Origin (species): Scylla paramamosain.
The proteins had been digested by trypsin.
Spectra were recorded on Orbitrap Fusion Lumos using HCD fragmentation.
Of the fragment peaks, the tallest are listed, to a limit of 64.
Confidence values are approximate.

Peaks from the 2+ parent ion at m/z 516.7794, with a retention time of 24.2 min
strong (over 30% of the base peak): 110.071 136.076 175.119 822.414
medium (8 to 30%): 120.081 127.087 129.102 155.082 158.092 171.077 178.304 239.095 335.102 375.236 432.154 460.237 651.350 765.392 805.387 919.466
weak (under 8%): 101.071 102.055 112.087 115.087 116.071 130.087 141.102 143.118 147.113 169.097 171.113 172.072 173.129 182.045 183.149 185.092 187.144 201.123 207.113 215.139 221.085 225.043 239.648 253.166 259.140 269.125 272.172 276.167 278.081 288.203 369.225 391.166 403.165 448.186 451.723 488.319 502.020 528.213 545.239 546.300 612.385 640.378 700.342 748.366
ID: IPGNM[Dioxidation]LVTR
Reliability: 90%
Bond coverage: 8 of 8
Protein match: Transferrin-like domain-containing protein (O3P69_000894, A0AAW0UVA1)
Species: Scylla paramamosain
Peak labels:
- 112.087: imm. R-NH3
- 127.087: internal PG-CO
- 155.082: internal PG
- 158.092: y1-NH3
- 172.072: internal GN
- 173.129: internal VT-CO
- 175.119: y1
- 183.149: a2
- 201.123: internal VT
- 259.140: y2-NH3
- 269.125: internal PGN
- 276.167: y2
- 278.081: internal NM[Dioxidation]
- 335.102: internal GNM[Dioxidation]
- 375.236: y3
- 391.166: internal NM[Dioxidation]L
- 432.154: internal PGNM[Dioxidation]
- 448.186: internal GNM[Dioxidation]L
- 451.723: y8-NH3 2+
- 460.237: y8 2+
- 488.319: y4
- 528.213: b5-NH3
- 545.239: b5
- 651.350: y5
- 748.366: y6-NH3
- 765.392: y6
- 805.387: y7-NH3
- 822.414: y7
- 919.466: y8